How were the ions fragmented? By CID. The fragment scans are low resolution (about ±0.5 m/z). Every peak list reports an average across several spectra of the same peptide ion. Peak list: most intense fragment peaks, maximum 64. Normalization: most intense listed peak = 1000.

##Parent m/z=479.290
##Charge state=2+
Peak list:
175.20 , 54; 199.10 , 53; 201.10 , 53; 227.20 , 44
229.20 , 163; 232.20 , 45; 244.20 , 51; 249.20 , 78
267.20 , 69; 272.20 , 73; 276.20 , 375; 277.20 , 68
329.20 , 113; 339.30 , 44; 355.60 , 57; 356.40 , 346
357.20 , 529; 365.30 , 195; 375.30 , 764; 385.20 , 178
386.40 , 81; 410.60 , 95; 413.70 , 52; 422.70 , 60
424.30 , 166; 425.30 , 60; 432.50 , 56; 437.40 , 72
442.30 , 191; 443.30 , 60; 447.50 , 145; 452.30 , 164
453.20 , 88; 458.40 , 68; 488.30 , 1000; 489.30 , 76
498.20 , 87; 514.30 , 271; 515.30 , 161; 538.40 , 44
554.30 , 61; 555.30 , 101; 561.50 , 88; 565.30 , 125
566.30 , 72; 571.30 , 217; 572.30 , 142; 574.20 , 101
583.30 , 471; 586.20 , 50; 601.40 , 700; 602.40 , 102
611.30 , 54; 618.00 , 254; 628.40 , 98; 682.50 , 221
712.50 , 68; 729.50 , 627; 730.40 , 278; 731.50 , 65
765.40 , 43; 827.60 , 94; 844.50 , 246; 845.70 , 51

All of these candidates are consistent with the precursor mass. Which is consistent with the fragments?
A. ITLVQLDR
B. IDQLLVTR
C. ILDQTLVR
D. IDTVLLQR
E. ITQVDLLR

Answer: B (IDQLLVTR).

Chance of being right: 99%
Fragment annotation: 175.20 y1, 201.10 a2, 229.20 b2, 276.20 y2, 329.20 a3, 339.30 b3-H2O, 356.40 y6-H2O++, 357.20 b3, 365.30 y6++, 375.30 y3, 442.30 a4, 452.30 b4-H2O, 488.30 y4, 489.30 y4 isotope, 565.30 b5-H2O, 583.30 b5, 601.40 y5, 602.40 y5 isotope, 682.50 b6, 712.50 y6-NH3, 729.50 y6, 730.40 y6 isotope, 765.40 b7-H2O, 844.50 y7